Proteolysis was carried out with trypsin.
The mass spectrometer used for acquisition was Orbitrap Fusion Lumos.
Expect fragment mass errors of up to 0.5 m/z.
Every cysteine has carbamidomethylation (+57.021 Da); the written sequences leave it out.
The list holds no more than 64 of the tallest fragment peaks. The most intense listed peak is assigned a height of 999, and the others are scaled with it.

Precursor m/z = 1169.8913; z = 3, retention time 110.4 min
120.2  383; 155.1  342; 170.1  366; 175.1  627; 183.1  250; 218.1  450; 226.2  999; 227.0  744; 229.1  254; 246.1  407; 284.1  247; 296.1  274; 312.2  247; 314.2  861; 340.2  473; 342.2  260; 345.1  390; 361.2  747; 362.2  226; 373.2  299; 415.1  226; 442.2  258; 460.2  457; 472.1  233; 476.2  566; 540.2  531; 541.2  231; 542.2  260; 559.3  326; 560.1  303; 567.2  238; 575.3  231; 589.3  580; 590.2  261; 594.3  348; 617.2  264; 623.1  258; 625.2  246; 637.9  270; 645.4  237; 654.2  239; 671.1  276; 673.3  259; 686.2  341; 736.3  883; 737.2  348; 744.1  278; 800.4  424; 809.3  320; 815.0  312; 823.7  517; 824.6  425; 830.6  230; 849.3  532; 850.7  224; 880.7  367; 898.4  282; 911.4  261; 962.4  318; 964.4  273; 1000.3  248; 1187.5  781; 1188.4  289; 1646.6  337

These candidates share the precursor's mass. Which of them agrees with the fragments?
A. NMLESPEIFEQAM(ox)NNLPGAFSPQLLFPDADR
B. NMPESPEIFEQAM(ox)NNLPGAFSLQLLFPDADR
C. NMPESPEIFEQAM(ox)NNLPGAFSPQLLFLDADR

Choice C (NMPESPEIFEQAM(ox)NNLPGAFSPQLLFLDADR).

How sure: firm
Labelled peaks:
120.2	immonium F
175.1	y1
218.1	a2
229.1	b2-NH3
246.1	b2
361.2	y3
362.2	y3 isotope
472.1	b4
476.2	y4
542.2	b5-NH3
559.3	b5
589.3	y5
590.2	y5 isotope
594.3	y10^2
637.9	y11^2
736.3	y6
737.2	y6 isotope
823.7	y15^2
849.3	y7
880.7	y16^2
898.4	b8
962.4	y8
1187.5	y10
1188.4	y10 isotope